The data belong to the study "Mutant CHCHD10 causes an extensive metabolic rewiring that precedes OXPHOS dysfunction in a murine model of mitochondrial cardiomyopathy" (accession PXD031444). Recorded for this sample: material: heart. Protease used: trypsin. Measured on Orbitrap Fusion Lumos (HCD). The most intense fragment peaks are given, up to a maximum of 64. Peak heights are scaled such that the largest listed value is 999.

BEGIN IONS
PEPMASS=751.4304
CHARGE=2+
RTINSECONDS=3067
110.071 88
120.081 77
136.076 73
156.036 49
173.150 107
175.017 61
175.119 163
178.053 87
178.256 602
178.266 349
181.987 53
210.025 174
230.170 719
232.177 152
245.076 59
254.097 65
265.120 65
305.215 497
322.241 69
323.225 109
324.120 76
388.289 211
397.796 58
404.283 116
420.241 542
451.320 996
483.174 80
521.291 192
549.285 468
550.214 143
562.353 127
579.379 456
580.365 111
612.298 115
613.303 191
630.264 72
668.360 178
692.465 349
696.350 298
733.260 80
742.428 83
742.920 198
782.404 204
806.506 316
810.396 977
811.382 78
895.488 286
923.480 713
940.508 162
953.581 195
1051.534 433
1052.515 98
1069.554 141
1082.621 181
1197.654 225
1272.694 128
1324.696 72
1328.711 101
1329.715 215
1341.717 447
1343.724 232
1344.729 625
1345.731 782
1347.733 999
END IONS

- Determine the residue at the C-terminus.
  Lysine [K].

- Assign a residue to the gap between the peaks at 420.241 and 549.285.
  It works out to 129.044, which fits glutamate (E) (residue mass 129.043).

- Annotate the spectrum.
  120.081 imm(F); 305.215 intact tag; 420.241 b(1); 451.320 y(1); 521.291 a(2); 549.285 b(2); 562.353 y(2)-17; 579.379 y(2); 668.360 a(3); 692.465 y(3); 696.350 b(3); 742.428 precursor-18^2+; 742.920 precursor-17^2+; 782.404 a(4); 806.506 y(4); 810.396 b(4); 895.488 a(5); 923.480 b(5); 953.581 y(5); 1051.534 b(6); 1082.621 y(6)

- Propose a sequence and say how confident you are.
  (+304.21)-DEFNLQK(+304.21) (prob. 99%)

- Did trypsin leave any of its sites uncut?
  Zero.